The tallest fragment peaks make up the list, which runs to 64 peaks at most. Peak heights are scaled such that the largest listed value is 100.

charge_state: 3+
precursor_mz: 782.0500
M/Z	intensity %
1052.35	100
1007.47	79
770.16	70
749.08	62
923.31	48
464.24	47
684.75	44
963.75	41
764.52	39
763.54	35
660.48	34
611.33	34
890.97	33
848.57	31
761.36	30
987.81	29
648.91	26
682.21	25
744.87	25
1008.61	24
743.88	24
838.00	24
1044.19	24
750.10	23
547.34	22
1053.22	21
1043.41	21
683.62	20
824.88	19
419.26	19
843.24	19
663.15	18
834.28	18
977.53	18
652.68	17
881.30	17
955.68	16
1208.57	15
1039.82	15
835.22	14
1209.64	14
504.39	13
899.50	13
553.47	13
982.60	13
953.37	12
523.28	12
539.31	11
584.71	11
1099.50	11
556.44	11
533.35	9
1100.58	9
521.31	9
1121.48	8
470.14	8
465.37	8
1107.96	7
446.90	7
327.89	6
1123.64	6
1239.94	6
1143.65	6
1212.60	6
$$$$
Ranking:
1. LQEEMLQR[Label:13C(6)15N(4)]EEAESTLQSFR[Label:13C(6)15N(4)], 99%
Mods: a heavy SILAC label on R8 and a heavy SILAC label on R19
Molecular formula: C85[13C]12H158N20[15N]8O36S
Theoretical neutral mass: 2343.1280 Da
Intensity explained: 43%
Backbone bonds with an ion: 12 of 18
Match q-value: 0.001
Source protein: Vimentin (Vim, P20152)
Position in protein: 189-207
Taxon: Mus musculus
Measured neutral mass: 2343.128 Da
Stretches of unproven order: L1-Q2, M5-E9, F18-R19
Matched peaks:
y3 419.26
y4 547.34
b9^2+ 584.71
b10^2+ 648.91
y5 660.48
b11^2+ 684.75
b12^2+ 749.08
y6 761.36
b14^2+ 843.24
y7 848.57
b15^2+ 899.50
y15^2+ 923.31
b16^2+ 963.75
y8 977.53
y16^2+ 987.81
b17^2+ 1007.47
y17^2+ 1052.35

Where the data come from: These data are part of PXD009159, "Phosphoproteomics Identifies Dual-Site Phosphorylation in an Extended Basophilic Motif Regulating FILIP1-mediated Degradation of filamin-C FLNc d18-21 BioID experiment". Sample organism: Mus musculus. Sample conditions: strain: C2; material: myotubes; treatment: electrical pulse stimulation 4 h; time: differentiation day 4; extract: streptavidin pull-down of biotinylated proteins; mixed conditions: BirA* control, BirA*-FLNc d18-21 with biotin, BirA*-FLNc d18-21 without biotin. The digest was prepared with trypsin. MS used: LTQ Orbitrap Elite. Fragment m/z values are accurate only to about 0.5.